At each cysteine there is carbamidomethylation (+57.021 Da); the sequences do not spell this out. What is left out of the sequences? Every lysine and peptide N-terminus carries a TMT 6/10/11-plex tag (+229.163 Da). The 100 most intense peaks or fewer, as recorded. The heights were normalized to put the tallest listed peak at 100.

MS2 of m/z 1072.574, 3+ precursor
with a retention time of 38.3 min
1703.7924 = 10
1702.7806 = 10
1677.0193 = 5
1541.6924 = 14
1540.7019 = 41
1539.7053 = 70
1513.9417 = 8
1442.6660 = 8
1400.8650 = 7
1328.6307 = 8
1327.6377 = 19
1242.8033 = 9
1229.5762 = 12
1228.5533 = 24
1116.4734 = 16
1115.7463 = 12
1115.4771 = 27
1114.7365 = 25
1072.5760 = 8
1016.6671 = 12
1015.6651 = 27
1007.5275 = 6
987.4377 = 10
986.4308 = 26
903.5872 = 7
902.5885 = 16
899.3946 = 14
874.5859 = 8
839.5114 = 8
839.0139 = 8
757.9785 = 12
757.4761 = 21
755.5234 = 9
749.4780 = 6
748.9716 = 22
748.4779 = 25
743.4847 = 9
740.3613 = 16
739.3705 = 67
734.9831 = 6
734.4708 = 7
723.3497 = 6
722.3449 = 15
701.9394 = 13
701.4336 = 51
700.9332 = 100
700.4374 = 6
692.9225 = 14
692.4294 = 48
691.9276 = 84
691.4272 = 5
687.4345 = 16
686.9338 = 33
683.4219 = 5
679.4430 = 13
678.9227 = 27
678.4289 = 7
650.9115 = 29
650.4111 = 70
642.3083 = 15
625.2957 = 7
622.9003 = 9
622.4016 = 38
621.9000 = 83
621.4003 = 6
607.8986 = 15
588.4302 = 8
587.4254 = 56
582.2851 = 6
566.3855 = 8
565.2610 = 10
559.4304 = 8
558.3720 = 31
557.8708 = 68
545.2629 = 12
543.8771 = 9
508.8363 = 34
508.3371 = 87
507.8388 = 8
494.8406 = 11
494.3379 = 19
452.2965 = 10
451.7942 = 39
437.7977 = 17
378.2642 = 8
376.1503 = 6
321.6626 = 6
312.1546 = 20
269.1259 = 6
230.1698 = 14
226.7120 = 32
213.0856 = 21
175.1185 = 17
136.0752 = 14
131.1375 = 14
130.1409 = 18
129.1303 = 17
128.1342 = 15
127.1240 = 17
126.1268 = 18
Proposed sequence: KPAFLVQGTLYPDVIESCPPPGTDR (confidence 99%)
Share of listed intensity explained: 87%
Bond coverage: 20 of 24
Fragment annotation:
- 175.1185: y_1
- 545.2629: y_5
- 642.3083: y_6
- 321.6626: y_6^2
- 739.3705: y_7
- 899.3946: y_8
- 986.4308: y_9
- 1115.4771: y_10
- 1228.5533: y_11
- 1327.6377: y_12
- 1442.6660: y_13
- 1539.7053: y_14
- 1702.7806: y_15
- 587.4254: b_1
- 755.5234: b_3
- 378.2642: b_3^2
- 902.5885: b_4
- 451.7942: b_4^2
- 1015.6651: b_5
- 508.3371: b_5^2
- 1114.7365: b_6
- 557.8708: b_6^2
- 1242.8033: b_7
- 621.9000: b_7^2
- 650.4111: b_8^2
- 1400.8650: b_9
- 700.9332: b_9^2
- 1513.9417: b_10
- 757.4761: b_10^2
- 1677.0193: b_11
- 839.0139: b_11^2
- 625.2957: y_6-NH3
- 722.3449: y_7-NH3
- 691.9276: b_9-H2O^2
- 748.4779: b_10-H2O^2
- 559.4304: a_1
- 874.5859: a_4
- 1072.5760: precursor^3
- 213.0856: int PD
- 312.1546: int PDV
- 376.1503: int YPD
- 565.2610: int PPPGTD
- 136.0752: immonium Y
- 230.1698: whole tag
- 126.1268: tag reporter
- 127.1240: tag reporter
- 128.1342: tag reporter
- 129.1303: tag reporter
- 130.1409: tag reporter
- 131.1375: tag reporter
- 452.2965: b_4^2 M+1
- 508.8363: b_5^2 M+1
- 558.3720: b_6^2 M+1
- 588.4302: b_1 M+1
- 622.4016: b_7^2 M+1
- 622.9003: b_7^2 M+2
- 650.9115: b_8^2 M+1
- 692.4294: b_9-H2O^2 M+1
- 692.9225: b_9-H2O^2 M+2
- 701.4336: b_9^2 M+1
- 701.9394: b_9^2 M+2
- 723.3497: y_7-NH3 M+1
- 740.3613: y_7 M+1
- 748.9716: b_10-H2O^2 M+1
- 749.4780: b_10-H2O^2 M+2
- 757.9785: b_10^2 M+1
- 839.5114: b_11^2 M+1
- 903.5872: b_4 M+1
- 987.4377: y_9 M+1
- 1016.6671: b_5 M+1
- 1115.7463: b_6 M+1
- 1116.4734: y_10 M+1
- 1229.5762: y_11 M+1
- 1328.6307: y_12 M+1
- 1540.7019: y_14 M+1
- 1541.6924: y_14 M+2
- 1703.7924: y_15 M+1

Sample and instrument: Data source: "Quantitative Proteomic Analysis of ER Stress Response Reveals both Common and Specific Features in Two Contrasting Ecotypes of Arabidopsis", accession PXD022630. The material is from Arabidopsis thaliana. Digest: trypsin. Tandem mass spectra were obtained on Q Exactive by means of HCD fragmentation.